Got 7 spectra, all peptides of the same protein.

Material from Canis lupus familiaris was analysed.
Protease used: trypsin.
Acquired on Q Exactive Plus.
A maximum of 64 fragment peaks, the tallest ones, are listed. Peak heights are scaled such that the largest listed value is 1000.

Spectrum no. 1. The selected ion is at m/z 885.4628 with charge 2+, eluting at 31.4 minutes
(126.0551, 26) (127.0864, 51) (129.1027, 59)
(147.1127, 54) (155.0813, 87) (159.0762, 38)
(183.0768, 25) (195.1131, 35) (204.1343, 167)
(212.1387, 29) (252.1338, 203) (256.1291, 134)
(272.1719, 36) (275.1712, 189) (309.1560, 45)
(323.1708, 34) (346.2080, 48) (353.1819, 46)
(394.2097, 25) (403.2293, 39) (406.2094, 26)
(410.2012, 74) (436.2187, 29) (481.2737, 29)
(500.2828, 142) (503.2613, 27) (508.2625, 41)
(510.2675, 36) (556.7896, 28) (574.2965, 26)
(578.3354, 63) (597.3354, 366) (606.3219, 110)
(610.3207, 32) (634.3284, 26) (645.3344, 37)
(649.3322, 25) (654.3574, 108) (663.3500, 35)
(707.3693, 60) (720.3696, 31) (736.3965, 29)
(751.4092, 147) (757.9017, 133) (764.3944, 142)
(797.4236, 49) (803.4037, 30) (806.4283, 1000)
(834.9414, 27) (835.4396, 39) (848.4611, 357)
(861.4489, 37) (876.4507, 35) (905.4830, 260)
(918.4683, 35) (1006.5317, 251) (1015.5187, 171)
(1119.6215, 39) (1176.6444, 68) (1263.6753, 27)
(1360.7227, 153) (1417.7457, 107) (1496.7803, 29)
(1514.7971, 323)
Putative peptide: TGPPGPSGITGPPGPPGAAGK
Est. probability: 0.99
What each peak is: 127.09: int(GP-CO) | 129.10: y1-H2O | 147.11: y1 | 155.08: int(GP) | 159.08: b2 | 195.11: int(PP) | 204.13: y2 | 252.13: int(GPP) | 256.13: b3 | 275.17: y3 | 309.16: int(GPPG) | 323.17: int(PPGA) | 346.21: y4 | 353.18: b4 | 394.21: int(PPGAA) | 403.23: y5 | 406.21: int(PGPPG) | 410.20: b5 | 436.22: int(PPGPS) | 500.28: y6 | 503.26: int(PPGPPG) | 597.34: y7 | 654.36: y8 | 736.40: a9 | 751.41: y9 | 757.90: y18 2+ | 764.39: b9 | 797.42: y19-H2O 2+ | 806.43: y19 2+ | 834.94: y20 2+ | 835.44: y20 2+ 13C | 848.46: y10 | 876.45: parent-H2O 2+ | 905.48: y11 | 1006.53: y12 | 1119.62: y13 | 1176.64: y14 | 1263.68: y15 | 1360.72: y16 | 1417.75: y17 | 1496.78: y18-H2O | 1514.80: y18

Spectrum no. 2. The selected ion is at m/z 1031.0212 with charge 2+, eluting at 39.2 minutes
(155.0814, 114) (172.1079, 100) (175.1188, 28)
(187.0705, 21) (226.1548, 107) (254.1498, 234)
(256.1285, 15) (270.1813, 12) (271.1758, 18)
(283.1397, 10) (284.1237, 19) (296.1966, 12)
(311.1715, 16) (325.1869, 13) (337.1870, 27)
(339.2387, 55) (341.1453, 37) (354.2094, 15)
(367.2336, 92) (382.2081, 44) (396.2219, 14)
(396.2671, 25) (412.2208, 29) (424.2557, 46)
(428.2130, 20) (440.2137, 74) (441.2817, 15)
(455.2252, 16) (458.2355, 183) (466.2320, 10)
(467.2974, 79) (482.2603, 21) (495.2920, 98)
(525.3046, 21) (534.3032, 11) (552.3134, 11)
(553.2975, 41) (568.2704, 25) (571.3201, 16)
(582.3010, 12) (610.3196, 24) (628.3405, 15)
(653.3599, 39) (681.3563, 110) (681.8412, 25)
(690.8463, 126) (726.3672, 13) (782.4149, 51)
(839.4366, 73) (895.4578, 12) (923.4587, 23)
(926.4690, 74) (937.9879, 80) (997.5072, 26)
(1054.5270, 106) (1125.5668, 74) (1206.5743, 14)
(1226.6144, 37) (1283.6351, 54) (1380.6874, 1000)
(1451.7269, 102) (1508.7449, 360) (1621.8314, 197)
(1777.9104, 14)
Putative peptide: GEPGVLGAPGTAGASGPGGLPGER
Est. probability: 0.99
What each peak is: 155.08: int(PG) | 175.12: y1 | 187.07: b2 | 254.15: int(PGV) | 256.13: a3 | 270.18: int(GVL) | 283.14: int(GAPG) | 284.12: b3 | 325.19: int(PGGL) | 341.15: b4 | 367.23: int(PGVL) | 412.22: a5 | 424.26: int(PGVLG) | 440.21: b5 | 455.23: int(PGTAGA) | 458.24: y4 | 495.29: int(PGVLGA) | 525.30: a6 | 553.30: b6 | 571.32: y5 | 610.32: b7 | 628.34: y6 | 653.36: a8 | 681.36: b8 | 681.84: y16-H2O 2+ | 690.85: y16 2+ | 726.37: y17 2+ | 782.41: y8 | 839.44: y9 | 926.47: y10 | 937.99: y22 2+ | 997.51: y11 | 1054.53: y12 | 1125.57: y13 | 1226.61: y14 | 1283.64: y15 | 1380.69: y16 | 1451.73: y17 | 1508.74: y18 | 1621.83: y19 | 1777.91: y21

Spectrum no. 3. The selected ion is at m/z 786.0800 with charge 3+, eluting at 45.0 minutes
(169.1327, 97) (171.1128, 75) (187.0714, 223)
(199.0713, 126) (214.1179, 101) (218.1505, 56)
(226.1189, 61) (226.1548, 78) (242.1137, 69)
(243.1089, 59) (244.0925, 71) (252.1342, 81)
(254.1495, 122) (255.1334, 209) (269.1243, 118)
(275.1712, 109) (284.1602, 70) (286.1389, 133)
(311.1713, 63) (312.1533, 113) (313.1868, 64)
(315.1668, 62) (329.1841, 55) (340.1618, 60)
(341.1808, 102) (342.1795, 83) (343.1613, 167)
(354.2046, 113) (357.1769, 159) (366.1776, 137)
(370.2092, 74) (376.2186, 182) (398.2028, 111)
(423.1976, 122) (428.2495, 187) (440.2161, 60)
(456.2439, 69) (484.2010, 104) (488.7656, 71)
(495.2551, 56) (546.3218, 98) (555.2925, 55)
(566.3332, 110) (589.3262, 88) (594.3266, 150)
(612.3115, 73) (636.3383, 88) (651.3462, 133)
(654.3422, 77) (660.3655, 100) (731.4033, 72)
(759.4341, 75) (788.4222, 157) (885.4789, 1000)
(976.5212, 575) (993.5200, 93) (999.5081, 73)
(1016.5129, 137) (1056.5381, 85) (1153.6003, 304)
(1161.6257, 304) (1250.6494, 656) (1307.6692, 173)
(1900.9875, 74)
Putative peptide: GEVGLPGVSGPVGPPGNPGANGLTGAK
Est. probability: 0.99
What each peak is: 171.11: int(GL) | 187.07: b2 | 218.15: y2 | 226.12: int(PGA) | 242.11: int(SGP) | 243.11: int(GAN) | 252.13: int(GPP) | 254.15: int(PGV) | 269.12: int(PGN) | 275.17: y3 | 286.14: b3 | 311.17: int(GPVG) | 315.17: a4 | 329.18: int(GLTG) | 340.16: int(NPGA) | 341.18: int(PGVS) | 343.16: b4 | 366.18: int(PPGN) | 376.22: y4 | 398.20: int(PGVSG) | 423.20: int(PGNPG) | 428.25: a5 | 456.24: b5 | 495.26: int(PGVSGP) | 546.32: y6 | 654.34: y15 2+ | 660.37: y7 | 731.40: y8 | 788.42: y9 | 885.48: y10 | 999.51: y11 | 1056.54: y12 | 1153.60: y13 | 1250.65: y14 | 1307.67: y15 | 1900.99: y22

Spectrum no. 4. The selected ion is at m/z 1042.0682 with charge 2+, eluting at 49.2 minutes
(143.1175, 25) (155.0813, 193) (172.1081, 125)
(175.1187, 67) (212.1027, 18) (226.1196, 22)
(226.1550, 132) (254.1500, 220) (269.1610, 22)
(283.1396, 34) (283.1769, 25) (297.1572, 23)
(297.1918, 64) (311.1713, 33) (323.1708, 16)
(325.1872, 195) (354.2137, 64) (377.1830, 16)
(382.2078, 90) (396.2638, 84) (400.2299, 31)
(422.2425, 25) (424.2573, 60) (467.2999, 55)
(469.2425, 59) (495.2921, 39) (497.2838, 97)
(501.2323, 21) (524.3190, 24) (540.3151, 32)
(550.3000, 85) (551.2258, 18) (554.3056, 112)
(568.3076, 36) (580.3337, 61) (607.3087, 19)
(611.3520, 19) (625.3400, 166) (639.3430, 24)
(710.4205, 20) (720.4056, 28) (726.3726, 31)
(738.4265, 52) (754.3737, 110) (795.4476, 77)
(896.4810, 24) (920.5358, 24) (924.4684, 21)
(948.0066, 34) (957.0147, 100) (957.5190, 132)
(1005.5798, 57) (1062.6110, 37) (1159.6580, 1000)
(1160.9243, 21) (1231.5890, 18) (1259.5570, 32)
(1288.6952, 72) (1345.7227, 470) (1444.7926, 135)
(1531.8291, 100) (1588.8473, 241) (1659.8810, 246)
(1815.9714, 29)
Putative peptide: GLPGVAGSVGEPGPLGIAGPPGAR
Est. probability: 0.99
What each peak is: 143.12: a2 | 155.08: int(PG) | 175.12: y1 | 226.12: int(AGP) | 254.15: int(PGV) | 297.19: a4 | 323.17: int(AGPP) | 325.19: b4 | 382.21: int(PGVAG) | 396.26: a5 | 400.23: y4 | 422.24: int(PGPLG) | 424.26: b5 | 467.30: a6 | 469.24: int(PGVAGS) | 495.29: b6 | 497.28: y5 | 554.31: y6 | 580.33: y13 2+ | 611.35: a8 | 625.34: y7 | 639.34: b8 | 710.42: a9 | 720.41: b9-H2O | 738.43: b9 | 795.45: b10 | 896.48: a11 | 924.47: b11 | 948.01: y22-H2O 2+ | 957.01: y22 2+ | 957.52: y22 2+ 13C | 1005.58: y11 | 1062.61: y12 | 1159.66: y13 | 1288.70: b15 | 1345.72: b16 | 1444.79: y16 | 1531.83: y17 | 1588.85: y18 | 1659.88: y19 | 1815.97: y21

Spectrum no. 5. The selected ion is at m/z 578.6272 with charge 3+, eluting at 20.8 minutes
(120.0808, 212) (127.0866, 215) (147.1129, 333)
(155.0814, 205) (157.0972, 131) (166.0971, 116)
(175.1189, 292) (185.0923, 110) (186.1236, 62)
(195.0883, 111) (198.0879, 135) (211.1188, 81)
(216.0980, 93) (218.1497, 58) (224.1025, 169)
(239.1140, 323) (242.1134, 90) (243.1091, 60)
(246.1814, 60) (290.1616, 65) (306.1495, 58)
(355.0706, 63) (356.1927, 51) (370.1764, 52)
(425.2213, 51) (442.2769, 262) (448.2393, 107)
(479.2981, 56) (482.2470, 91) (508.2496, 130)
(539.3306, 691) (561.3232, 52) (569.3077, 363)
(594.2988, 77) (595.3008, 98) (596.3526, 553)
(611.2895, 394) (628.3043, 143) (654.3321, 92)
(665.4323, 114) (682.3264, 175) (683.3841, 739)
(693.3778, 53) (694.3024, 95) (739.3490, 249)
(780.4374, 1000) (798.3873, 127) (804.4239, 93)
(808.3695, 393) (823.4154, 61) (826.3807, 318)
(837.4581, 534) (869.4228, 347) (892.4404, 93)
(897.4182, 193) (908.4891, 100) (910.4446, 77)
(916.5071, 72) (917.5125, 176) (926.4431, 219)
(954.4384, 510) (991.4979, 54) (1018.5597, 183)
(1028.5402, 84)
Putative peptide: RGPNGEAGSAGPSGPPGLR
Est. probability: 0.99
What each peak is: 127.09: int(GP-CO) | 155.08: int(GP) | 157.10: int(PS-CO) | 175.12: y1 | 185.09: int(PS) | 198.09: int(AGS-H2O) | 216.10: int(AGS) | 224.10: int(GPS-H2O) | 242.11: int(GPS) | 306.15: b6 2+ | 370.18: b8 2+ | 425.22: b4 | 442.28: y4 | 482.25: b5 | 539.33: y5 | 596.35: y6 | 611.29: b6 | 654.33: a7 | 682.33: b7 | 683.38: y7 | 739.35: b8 | 780.44: y8 | 798.39: a9 | 808.37: b9-H2O | 826.38: b9 | 837.46: y9 | 869.42: a10 | 897.42: b10 | 908.49: y10 | 926.44: a11 | 954.44: b11
Probably mixed in: HTLNQIDSVK [z=2] - 147.11: y1 | 239.11: b2 | 246.18: y2 | 448.24: y4 | 561.32: y5 | 594.30: b5 | 916.51: y8

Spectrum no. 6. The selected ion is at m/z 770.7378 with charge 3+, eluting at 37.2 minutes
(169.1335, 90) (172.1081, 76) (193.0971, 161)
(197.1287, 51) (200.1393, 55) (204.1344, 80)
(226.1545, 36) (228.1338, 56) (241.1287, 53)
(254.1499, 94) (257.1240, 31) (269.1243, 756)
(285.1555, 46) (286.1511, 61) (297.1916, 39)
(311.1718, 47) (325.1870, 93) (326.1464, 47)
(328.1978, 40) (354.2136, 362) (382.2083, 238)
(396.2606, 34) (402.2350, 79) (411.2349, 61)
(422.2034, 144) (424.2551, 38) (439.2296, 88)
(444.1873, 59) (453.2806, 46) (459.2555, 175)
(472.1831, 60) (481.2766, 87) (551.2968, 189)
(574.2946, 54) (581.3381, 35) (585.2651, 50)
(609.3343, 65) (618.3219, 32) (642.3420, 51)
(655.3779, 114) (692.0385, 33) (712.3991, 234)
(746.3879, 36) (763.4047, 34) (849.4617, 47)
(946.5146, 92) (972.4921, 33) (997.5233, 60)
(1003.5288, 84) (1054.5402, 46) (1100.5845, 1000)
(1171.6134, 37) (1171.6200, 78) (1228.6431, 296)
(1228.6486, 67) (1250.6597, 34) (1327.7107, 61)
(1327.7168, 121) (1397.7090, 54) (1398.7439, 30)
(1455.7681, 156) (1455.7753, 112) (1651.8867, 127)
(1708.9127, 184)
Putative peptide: GYPGNIGPVGAVGAPGPHGPVGPTGK
Est. probability: 0.99
What each peak is: 169.13: int(PV-CO) | 193.10: a2 | 197.13: int(PV) | 200.14: int(NI-CO) | 204.13: y2 | 228.13: int(NI) | 254.15: int(GPV) | 269.12: int(PGN) | 285.16: int(GNI) | 311.17: int(GPVG) | 325.19: int(PVGA) | 382.21: int(PGNI) | 402.24: y4 | 424.26: int(PVGAV) | 439.23: int(PGNIG) | 459.26: y5 | 472.18: b5-NH3 | 481.28: int(PVGAVG) | 585.27: b6-NH3 | 655.38: y7 | 712.40: y8 | 849.46: y9 | 946.51: y10 | 1003.53: y11 | 1100.58: y12 | 1171.62: y13 | 1228.64: y14 | 1327.71: y15 | 1398.74: y16 | 1455.77: y17 | 1651.89: y19 | 1708.91: y20

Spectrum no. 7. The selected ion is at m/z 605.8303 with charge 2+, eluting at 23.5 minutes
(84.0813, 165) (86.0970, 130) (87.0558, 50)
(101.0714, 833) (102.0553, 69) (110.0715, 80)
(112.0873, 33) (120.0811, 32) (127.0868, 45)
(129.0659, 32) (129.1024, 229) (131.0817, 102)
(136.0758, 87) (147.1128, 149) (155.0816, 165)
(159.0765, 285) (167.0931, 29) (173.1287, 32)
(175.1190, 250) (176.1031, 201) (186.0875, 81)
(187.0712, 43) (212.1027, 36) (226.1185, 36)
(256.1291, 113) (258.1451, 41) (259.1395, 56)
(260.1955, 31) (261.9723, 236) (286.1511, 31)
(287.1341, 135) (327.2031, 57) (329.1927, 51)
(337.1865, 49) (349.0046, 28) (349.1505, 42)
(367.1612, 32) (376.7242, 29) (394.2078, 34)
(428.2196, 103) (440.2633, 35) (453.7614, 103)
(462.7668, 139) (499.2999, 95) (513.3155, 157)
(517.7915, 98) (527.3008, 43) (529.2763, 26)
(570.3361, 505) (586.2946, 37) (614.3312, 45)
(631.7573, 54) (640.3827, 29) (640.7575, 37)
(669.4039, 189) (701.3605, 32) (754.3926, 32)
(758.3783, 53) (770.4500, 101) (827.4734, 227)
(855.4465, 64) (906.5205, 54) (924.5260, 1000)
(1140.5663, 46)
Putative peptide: TGQPGTVGPAGIR
Est. probability: 0.99
What each peak is: 86.10: imm L/I | 101.07: imm Q | 112.09: imm R-NH3 | 127.09: int(PG-CO) | 129.07: int(AG) | 131.08: a2 | 155.08: int(PG) | 159.08: b2 | 175.12: y1 | 186.09: int(GQ) | 226.12: int(QP) | 256.13: int(PGT) | 258.15: int(GTV) | 259.14: a3 | 287.13: b3 | 367.16: b4-NH3 | 376.72: y8-H2O 2+ | 453.76: y10-H2O 2+ | 462.77: y10 2+ | 513.32: y5 | 517.79: y11-H2O 2+ | 570.34: y6 | 669.40: y7 | 770.45: y8 | 827.47: y9 | 906.52: y10-H2O | 924.53: y10

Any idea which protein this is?
Collagen alpha-2(I) chain (COL1A2, O46392).

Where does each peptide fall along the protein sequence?
GEVGLPGVSGPVGPPGNPGANGLTGAK (283-309), RGPNGEAGSAGPSGPPGLR (381-399), GEPGVLGAPGTAGASGPGGLPGER (622-645), TGPPGPSGITGPPGPPGAAGK (795-815), GLPGVAGSVGEPGPLGIAGPPGAR (883-906), GYPGNIGPVGAVGAPGPHGPVGPTGK (949-974), TGQPGTVGPAGIR (1068-1080).

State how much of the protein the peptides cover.
Together they cover 154 out of 1366 residues (11%).